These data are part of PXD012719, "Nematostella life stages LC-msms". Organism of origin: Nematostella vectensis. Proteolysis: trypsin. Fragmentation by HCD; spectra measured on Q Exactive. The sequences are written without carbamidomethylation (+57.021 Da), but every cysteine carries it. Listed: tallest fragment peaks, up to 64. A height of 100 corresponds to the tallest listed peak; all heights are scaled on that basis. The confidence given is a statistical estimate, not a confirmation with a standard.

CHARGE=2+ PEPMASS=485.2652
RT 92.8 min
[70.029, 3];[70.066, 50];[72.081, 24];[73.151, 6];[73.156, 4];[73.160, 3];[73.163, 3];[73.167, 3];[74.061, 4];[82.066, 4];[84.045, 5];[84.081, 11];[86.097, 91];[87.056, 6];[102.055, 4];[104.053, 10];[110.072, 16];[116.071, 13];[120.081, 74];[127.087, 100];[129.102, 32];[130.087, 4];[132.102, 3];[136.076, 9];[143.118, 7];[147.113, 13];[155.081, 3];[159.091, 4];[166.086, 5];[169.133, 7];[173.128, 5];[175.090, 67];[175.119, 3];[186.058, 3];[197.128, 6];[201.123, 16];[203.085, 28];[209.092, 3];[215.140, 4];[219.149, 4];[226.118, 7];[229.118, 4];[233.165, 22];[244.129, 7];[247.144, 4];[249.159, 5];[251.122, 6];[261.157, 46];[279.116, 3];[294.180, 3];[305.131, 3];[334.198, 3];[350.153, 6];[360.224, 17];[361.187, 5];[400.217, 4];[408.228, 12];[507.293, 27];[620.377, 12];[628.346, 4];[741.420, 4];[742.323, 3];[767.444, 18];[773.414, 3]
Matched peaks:
147.113  y1 +K
261.157  y2 +N
360.224  y3 +V
507.293  y4 +F
620.377  y5 +L
767.444  y6 +F
203.085  b2 +AM
350.153  b3 +F
129.102  y1-H2O
130.087  y1-NH3
244.129  y2-NH3
175.090  a2
219.149  internal-FV-CO
247.144  internal-FV
251.122  internal-MF-CO
279.116  internal-MF
361.187  internal-FVN
408.228  internal-FLF
72.081  imm V
84.081  imm K-NH3
86.097  imm L/I
87.056  imm N
104.053  imm M
120.081  imm F
Proposed sequence: AMFLFVNK (prob. 0.99)
Formula: C47H72N10O10S; Calculated mass: 968.5154 Da; Precursor mass error: +0.5 ppm; Bond coverage: 6 of 7; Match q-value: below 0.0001; Protein match: Gamma-aminobutyric acid receptor-associated protein-like 2 (NEMVEDRAFT_v1g181063, A7RRA1); Neutral mass: 968.516 Da; Residues whose order the peaks leave open: A1-M2